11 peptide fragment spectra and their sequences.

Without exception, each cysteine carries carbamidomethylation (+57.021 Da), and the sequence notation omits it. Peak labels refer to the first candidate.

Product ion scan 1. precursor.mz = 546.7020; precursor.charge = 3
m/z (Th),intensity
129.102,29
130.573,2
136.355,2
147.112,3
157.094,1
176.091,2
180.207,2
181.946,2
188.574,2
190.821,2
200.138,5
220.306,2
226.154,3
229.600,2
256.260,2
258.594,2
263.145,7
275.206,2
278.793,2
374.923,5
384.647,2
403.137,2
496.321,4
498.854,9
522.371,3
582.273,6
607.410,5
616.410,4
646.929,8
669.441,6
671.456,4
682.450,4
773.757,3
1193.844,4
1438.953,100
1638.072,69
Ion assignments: {"147.112": "y1", "275.206": "y2", "616.410": "y6", "607.410": "y12++", "671.456": "y13++", "1438.953": "y14", "200.138": "b2", "496.321": "b5", "682.450": "b14++", "129.102": "y1-H2O", "1638.072": "precursor", "226.154": "int(KP)"}
Proposed peptide: AKPKAAKAKKAAAKKK - strong, 90%

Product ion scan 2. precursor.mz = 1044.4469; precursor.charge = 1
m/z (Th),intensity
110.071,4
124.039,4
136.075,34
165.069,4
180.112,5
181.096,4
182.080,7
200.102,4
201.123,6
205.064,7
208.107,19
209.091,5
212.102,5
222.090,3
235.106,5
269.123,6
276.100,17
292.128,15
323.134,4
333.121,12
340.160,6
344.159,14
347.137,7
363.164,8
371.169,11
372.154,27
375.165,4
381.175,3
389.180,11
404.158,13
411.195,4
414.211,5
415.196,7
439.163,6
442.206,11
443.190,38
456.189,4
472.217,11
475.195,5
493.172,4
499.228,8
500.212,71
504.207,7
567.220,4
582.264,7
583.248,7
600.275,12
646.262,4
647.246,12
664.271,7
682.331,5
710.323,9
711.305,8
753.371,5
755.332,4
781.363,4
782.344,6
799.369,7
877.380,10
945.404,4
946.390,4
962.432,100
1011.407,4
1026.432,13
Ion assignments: {"182.080": "y1", "381.175": "y3", "389.180": "b3", "664.271": "b6", "235.106": "y2-H2O", "363.164": "y3-H2O", "755.332": "y7-CH4SO", "442.206": "b4-H2O", "443.190": "b4-NH3", "499.228": "b5-H2O", "500.212": "b5-NH3", "600.275": "b6-CH4SO", "646.262": "b6-H2O", "647.246": "b6-NH3", "799.369": "b8-CH4SO", "1026.432": "precursor-H2O", "276.100": "int(AGM(+15.99))", "292.128": "int(YAG)", "333.121": "int(GM(+15.99)Q)", "347.137": "int(M(+15.99)QA)", "404.158": "int(AGM(+15.99)Q)", "439.163": "int(YAGM(+15.99))", "136.075": "immonium Y"}
Proposed peptide: QPYAGM(+15.99)QAY - strong, 90%

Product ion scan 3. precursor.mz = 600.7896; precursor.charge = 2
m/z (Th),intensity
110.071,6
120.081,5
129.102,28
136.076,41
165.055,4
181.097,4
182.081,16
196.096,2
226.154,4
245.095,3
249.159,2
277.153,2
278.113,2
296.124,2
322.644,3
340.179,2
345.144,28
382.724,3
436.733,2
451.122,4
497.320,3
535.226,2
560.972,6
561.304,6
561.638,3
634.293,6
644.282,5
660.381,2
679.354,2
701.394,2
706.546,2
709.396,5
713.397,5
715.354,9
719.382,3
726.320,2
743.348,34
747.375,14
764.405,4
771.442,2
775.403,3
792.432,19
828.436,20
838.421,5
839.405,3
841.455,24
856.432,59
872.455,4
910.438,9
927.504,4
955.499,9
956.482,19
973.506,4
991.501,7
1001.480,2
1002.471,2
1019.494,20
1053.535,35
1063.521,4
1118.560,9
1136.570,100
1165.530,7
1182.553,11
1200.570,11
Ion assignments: {"182.081": "y1", "345.144": "y2", "713.397": "y5", "841.455": "y6", "956.482": "y7", "1053.535": "y8", "245.095": "b2", "644.282": "b5", "322.644": "b5++", "743.348": "b6", "856.432": "b7", "1019.494": "b8", "181.097": "b2-CH4SO", "296.124": "b3-CH4SO", "679.354": "b6-CH4SO", "726.320": "b6-NH3", "792.432": "b7-CH4SO", "838.421": "b7-H2O", "839.405": "b7-NH3", "955.499": "b8-CH4SO", "1001.480": "b8-H2O", "1002.471": "b8-NH3", "715.354": "a6", "828.436": "a7", "991.501": "a8", "1200.570": "precursor", "249.159": "int(IY-CO)", "277.153": "int(IY)", "497.320": "int(QRVI)", "709.396": "int(PDQRVI)", "136.076": "immonium Y"}
Proposed peptide: M(+15.99)PDQRVIYY - very strong, 99%

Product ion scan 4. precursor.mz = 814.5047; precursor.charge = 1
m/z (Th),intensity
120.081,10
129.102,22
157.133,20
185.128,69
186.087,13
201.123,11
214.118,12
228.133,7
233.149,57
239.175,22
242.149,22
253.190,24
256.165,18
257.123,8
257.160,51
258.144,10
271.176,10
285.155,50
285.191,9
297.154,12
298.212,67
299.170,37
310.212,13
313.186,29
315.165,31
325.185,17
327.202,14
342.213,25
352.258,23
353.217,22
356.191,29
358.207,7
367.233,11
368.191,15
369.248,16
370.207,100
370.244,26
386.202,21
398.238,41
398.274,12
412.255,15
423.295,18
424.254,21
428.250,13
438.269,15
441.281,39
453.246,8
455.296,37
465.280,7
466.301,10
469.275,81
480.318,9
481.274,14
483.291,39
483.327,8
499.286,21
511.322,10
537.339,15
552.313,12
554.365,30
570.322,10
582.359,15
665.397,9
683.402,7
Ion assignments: {"233.149": "y2", "185.128": "b2", "298.212": "b3", "369.248": "b4", "483.291": "b6", "582.359": "b7", "683.402": "b8", "428.250": "y5-H2O", "499.286": "y6-H2O", "465.280": "b6-H2O", "665.397": "b8-H2O", "157.133": "a2", "455.296": "a6", "554.365": "a7", "186.087": "int(AGG)", "214.118": "int(GGV)", "242.149": "int(IAG)", "256.165": "int(AIA)", "258.144": "int(GVT)", "285.155": "int(AGGV)", "299.170": "int(IAGG)", "313.186": "int(AIAG)", "315.165": "int(GGVT)"}
Proposed peptide: LAIAGGVTL - strong, 90%; alternatively LALAGGVTL - very weak, 10%
Leucine and isoleucine cannot be told apart here.

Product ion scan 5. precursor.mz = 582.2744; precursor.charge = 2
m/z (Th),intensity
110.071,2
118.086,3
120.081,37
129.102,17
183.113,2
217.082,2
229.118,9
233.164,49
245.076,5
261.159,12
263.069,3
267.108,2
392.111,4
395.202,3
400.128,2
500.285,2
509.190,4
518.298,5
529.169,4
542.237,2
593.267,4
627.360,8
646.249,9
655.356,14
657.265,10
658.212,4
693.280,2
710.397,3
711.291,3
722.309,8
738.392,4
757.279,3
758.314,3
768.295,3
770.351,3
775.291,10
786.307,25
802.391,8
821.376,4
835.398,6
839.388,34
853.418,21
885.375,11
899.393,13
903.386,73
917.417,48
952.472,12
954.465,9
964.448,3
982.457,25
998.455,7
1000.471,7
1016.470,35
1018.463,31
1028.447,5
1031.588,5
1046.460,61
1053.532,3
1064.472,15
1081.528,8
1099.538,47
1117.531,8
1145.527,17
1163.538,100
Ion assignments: {"118.086": "y1", "509.190": "y4", "646.249": "y5", "775.291": "y6", "903.386": "y7", "1016.470": "y8", "261.159": "b2", "518.298": "b4", "655.356": "b5", "802.391": "b6", "917.417": "b7", "1046.460": "b8", "229.118": "y2-H2O", "711.291": "y6-CH4SO", "757.279": "y6-H2O", "839.388": "y7-CH4SO", "885.375": "y7-H2O", "952.472": "y8-CH4SO", "998.455": "y8-H2O", "500.285": "b4-H2O", "738.392": "b6-CH4SO", "853.418": "b7-CH4SO", "982.457": "b8-CH4SO", "1028.447": "b8-H2O", "233.164": "a2", "627.360": "a5", "1018.463": "a8", "1163.538": "precursor", "217.082": "int(DE-CO)", "245.076": "int(DE)", "263.069": "int(M(+15.99)D)", "267.108": "int(EH)", "392.111": "int(M(+15.99)DE)", "395.202": "int(KEH)", "400.128": "int(HM(+15.99)D)", "529.169": "int(EHM(+15.99)D)", "542.237": "int(KEHM(+15.99))", "110.071": "immonium H", "120.081": "immonium F"}
Proposed peptide: FLKEHM(+15.99)DEV - very strong, 99%

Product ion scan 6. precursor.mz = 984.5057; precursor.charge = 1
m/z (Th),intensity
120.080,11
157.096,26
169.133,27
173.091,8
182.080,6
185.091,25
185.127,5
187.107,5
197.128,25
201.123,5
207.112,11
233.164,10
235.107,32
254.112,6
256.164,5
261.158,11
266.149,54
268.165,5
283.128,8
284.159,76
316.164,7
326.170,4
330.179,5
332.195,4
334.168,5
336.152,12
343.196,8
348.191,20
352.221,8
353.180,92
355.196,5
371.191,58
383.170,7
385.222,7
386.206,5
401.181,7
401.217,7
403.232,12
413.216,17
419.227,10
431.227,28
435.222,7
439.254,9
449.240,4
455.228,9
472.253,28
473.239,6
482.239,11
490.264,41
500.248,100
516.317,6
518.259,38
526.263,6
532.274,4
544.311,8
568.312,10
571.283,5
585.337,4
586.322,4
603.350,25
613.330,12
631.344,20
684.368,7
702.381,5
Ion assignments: {"182.080": "y1", "283.128": "y2", "185.091": "b2", "284.159": "b3", "371.191": "b4", "518.259": "b5", "631.344": "b6", "702.381": "b7", "336.152": "y3-H2O", "449.240": "y4-H2O", "353.180": "b4-H2O", "500.248": "b5-H2O", "613.330": "b6-H2O", "684.368": "b7-H2O", "157.096": "a2", "256.164": "a3", "343.196": "a4", "490.264": "a5", "603.350": "a6", "169.133": "int(PV-CO)", "173.091": "int(AT)", "185.127": "int(IA)", "187.107": "int(VS)", "197.128": "int(PV)", "207.112": "int(SF-CO)", "233.164": "int(FI-CO)", "235.107": "int(SF)", "261.158": "int(FI)", "330.179": "int(SFI-H2O)", "332.195": "int(FIA)", "348.191": "int(SFI)", "419.227": "int(SFIA)", "431.227": "int(PVSF)", "544.311": "int(PVSFI)", "120.080": "immonium F"}
Proposed peptide: SPVSFIATY - very strong, 99%

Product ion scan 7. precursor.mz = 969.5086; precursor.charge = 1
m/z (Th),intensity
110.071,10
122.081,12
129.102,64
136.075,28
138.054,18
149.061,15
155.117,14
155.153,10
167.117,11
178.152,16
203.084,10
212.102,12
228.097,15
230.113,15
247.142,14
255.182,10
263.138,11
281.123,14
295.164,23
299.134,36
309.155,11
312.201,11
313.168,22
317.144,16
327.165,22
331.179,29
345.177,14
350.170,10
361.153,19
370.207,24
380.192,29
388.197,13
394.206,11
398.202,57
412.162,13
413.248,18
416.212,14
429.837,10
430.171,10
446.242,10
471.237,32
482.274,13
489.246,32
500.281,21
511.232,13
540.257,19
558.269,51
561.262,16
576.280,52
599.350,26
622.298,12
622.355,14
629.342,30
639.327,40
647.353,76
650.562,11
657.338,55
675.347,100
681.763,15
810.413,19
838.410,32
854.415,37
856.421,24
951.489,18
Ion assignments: {"295.164": "y2", "639.327": "y6", "331.179": "b3", "388.197": "b4", "489.246": "b5", "576.280": "b6", "675.347": "b7", "838.410": "b8", "471.237": "b5-H2O", "558.269": "b6-H2O", "657.338": "b7-H2O", "647.353": "a7", "810.413": "a8", "951.489": "precursor-H2O", "212.102": "int(AGT-H2O)", "230.113": "int(AGT)", "317.144": "int(AGTS)", "345.177": "int(GTSV)", "350.170": "int(SVY)", "361.153": "int(MAGT)", "136.075": "immonium Y"}
Proposed peptide: KMAGTSVYL - very strong, 99%

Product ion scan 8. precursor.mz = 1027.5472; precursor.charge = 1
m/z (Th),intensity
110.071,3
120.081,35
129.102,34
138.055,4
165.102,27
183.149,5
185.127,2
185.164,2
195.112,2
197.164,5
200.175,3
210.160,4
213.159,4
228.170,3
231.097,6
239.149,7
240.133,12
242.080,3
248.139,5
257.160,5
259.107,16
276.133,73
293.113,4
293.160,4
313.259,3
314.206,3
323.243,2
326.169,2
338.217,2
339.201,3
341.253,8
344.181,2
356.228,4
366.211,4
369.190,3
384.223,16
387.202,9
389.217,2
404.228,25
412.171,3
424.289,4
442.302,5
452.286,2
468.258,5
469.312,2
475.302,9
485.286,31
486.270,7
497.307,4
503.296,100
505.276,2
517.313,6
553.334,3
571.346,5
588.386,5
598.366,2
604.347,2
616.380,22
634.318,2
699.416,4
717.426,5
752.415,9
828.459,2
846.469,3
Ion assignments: {"412.171": "y3", "752.415": "y6", "276.133": "b2", "404.228": "b3", "503.296": "b4", "616.380": "b5", "717.426": "b6", "846.469": "b7", "293.113": "y2-H2O", "485.286": "b4-H2O", "486.270": "b4-NH3", "598.366": "b5-H2O", "699.416": "b6-H2O", "828.459": "b7-H2O", "248.139": "a2", "475.302": "a4", "588.386": "a5", "185.164": "int(VI-CO)", "200.175": "int(KV-CO)", "213.159": "int(VI)", "228.170": "int(KV)", "231.097": "int(TE)", "257.160": "int(QK)", "314.206": "int(VIT)", "326.169": "int(ITE-H2O)", "341.253": "int(KVI)", "344.181": "int(ITE)", "356.228": "int(QKV)", "442.302": "int(KVIT)", "469.312": "int(QKVI)", "120.081": "immonium F"}
Proposed peptide: FQKVITEY - very strong, 99%

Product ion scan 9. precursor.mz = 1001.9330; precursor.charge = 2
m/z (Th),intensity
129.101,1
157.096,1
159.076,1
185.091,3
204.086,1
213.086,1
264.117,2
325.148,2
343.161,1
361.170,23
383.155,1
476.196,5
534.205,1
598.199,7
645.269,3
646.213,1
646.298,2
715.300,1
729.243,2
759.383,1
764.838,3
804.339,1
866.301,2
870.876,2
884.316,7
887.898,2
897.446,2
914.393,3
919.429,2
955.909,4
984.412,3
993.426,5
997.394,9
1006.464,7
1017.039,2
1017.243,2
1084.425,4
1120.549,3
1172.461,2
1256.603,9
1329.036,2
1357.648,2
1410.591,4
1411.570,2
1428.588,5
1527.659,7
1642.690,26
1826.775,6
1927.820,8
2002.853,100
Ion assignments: {"264.117": "y3", "361.170": "y4", "476.196": "y5", "919.429": "y9", "1006.464": "y10", "1256.603": "y12", "1357.648": "y13", "646.213": "b6", "884.316": "b8", "997.394": "b9", "1084.425": "b10", "1428.588": "b13", "1527.659": "b14", "1642.690": "b15", "1826.775": "b17", "1927.820": "b18", "159.076": "y2-H2O", "343.161": "y4-H2O", "729.243": "b7-H2O", "866.301": "b8-H2O", "1410.591": "b13-H2O", "1411.570": "b13-NH3", "955.909": "b18-NH3++", "2002.853": "precursor", "157.096": "int(PS-CO)", "185.091": "int(PS)", "213.086": "int(DP)"}
Proposed peptide: GGDDDWTHLSSKEVDPSTG - very strong, 99%

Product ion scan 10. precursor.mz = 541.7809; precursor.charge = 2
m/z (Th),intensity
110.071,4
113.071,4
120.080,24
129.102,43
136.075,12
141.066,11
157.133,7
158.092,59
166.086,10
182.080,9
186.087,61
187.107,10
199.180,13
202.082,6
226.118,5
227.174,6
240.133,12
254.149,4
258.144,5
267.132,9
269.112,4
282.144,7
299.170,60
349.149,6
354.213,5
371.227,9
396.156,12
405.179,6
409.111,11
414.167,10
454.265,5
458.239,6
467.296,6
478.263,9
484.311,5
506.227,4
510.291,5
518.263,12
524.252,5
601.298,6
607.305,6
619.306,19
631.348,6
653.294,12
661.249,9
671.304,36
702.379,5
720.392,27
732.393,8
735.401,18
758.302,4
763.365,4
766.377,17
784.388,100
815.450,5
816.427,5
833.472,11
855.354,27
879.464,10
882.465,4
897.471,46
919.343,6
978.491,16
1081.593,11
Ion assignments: {"166.086": "y1", "267.132": "y2", "414.167": "y3", "671.304": "y5", "784.388": "y6", "897.471": "y7", "186.087": "b2", "299.170": "b3", "816.427": "b7", "396.156": "y3-H2O", "478.263": "y4-CH4SO", "524.252": "y4-H2O", "607.305": "y5-CH4SO", "653.294": "y5-H2O", "720.392": "y6-CH4SO", "766.377": "y6-H2O", "833.472": "y7-CH4SO", "879.464": "y7-H2O", "282.144": "b3-NH3", "158.092": "a2", "199.180": "int(IL-CO)", "227.174": "int(IL)", "240.133": "int(EK-H2O)", "258.144": "int(EK)", "371.227": "int(LEK)", "405.179": "int(EKM(+15.99))", "484.311": "int(ILEK)", "506.227": "int(EKM(+15.99)T)", "518.263": "int(LEKM(+15.99))", "120.080": "immonium F"}
Proposed peptide: NAILEKM(+15.99)TF - very strong, 99%

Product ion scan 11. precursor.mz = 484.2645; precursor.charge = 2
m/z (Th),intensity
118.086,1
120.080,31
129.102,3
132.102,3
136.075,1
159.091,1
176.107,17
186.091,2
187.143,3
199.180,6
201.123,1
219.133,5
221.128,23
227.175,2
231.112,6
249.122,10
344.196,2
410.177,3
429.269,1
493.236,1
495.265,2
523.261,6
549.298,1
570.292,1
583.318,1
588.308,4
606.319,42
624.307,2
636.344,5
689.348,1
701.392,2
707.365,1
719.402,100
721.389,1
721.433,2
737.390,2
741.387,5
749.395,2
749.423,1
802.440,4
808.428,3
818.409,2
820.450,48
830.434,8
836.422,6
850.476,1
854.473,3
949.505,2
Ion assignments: {"132.102": "y1", "219.133": "y2", "549.298": "y5", "606.319": "y6", "719.402": "y7", "820.450": "y8", "249.122": "b2", "749.395": "b7", "836.422": "b8", "201.123": "y2-H2O", "588.308": "y6-H2O", "701.392": "y7-H2O", "802.440": "y8-H2O", "231.112": "b2-H2O", "344.196": "b3-H2O", "818.409": "b8-H2O", "221.128": "a2", "808.428": "a8", "120.080": "immonium F"}
Proposed peptide: FTLGRSSSL - very strong, 99%

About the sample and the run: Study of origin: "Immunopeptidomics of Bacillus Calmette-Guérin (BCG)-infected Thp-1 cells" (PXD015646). The peptides under study were measured in the absence of a protease digestion step. Acquired on Orbitrap Fusion Lumos.